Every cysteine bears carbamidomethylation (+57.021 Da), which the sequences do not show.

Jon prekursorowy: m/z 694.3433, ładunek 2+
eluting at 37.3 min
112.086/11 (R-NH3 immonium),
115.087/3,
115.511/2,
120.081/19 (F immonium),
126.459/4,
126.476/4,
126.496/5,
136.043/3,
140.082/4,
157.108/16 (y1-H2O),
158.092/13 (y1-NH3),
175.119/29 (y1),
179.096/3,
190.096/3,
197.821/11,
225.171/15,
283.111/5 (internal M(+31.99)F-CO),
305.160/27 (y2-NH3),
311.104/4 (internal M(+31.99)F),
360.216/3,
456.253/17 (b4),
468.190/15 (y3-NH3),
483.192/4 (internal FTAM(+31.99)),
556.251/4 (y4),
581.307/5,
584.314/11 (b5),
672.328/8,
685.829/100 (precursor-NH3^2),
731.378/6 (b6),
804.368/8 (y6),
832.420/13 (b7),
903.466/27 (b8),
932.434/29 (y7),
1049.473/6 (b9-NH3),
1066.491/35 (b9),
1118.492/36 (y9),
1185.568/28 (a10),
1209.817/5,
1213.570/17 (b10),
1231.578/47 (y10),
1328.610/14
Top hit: RIGEQFTAM(+31.99)FR
P(correct): 90%
Modified residues: dioxidation on M9 | Share of listed intensity explained: 85% | Observed mass: 1386.672 Da | Residues the ladder does not order: G3-E4

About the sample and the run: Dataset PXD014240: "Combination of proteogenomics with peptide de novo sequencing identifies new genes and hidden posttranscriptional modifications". Origin (species): Sordaria macrospora. The sample was digested using trypsin.